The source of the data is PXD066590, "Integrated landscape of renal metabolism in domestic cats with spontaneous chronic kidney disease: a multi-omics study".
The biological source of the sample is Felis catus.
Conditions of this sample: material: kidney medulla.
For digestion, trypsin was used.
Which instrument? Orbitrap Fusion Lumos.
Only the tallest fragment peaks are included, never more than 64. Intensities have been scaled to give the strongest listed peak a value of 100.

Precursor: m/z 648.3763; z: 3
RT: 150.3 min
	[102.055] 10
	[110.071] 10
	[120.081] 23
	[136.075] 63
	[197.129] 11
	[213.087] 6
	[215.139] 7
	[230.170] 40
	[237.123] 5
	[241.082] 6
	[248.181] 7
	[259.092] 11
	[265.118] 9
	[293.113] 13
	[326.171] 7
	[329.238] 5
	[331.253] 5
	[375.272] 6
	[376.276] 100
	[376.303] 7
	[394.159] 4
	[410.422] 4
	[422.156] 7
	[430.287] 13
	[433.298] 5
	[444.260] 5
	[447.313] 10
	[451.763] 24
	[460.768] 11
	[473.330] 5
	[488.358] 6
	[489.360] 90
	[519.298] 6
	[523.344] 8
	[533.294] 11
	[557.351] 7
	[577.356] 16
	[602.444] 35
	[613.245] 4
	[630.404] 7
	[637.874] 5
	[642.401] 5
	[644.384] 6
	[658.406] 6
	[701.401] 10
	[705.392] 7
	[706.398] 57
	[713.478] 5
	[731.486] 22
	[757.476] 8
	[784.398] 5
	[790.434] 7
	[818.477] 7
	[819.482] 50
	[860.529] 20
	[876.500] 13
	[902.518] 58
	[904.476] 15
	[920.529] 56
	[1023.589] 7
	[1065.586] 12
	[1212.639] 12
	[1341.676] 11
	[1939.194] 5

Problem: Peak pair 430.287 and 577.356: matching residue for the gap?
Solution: Peak-to-peak difference 147.069; matches phenylalanine (F), residue mass 147.068.

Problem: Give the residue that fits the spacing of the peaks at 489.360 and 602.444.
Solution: Observed difference: 113.084. Matching residue: leucine or isoleucine (L/I). Residue mass: 113.084.

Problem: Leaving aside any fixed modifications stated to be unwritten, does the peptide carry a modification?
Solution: Yes - a TMT 6/10/11-plex tag on the N-terminus and a TMT 6/10/11-plex tag on K12.

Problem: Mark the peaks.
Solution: 376.28 = y1, 489.36 = y2, 602.44 = y3, 731.49 = y4, 860.53 = y5, 1023.59 = y6, 329.24 = b1, 430.29 = b2, 577.36 = b3, 706.40 = b4, 819.48 = b5, 920.53 = b6, 1212.64 = b8, 1341.68 = b9, 713.48 = y4-H2O, 902.52 = b6-H2O, 1065.59 = b7-H2O, 197.13 = internal-LT-H2O, 215.14 = internal-LT, 237.12 = internal-TY-CO, 241.08 = internal-EE-H2O, 259.09 = internal-EE, 265.12 = internal-TY, 293.11 = internal-YE, 394.16 = internal-TYE, 422.16 = internal-YEE, 102.06 = imm(E), 120.08 = imm(F), 136.08 = imm(Y), 230.17 = tag ion

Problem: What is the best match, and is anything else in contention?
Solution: (tmt)-VTFELTYEELLK(tmt) 99%

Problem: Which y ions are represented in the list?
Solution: y1, y2, y3, y4, y5 and y6.

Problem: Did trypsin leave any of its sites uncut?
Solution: Zero.

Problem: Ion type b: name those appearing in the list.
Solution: b1, b2, b3, b4, b5, b6, b8 and b9.

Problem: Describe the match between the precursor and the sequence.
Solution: The deviation from the calculated m/z of 648.3762 is +0.1 ppm.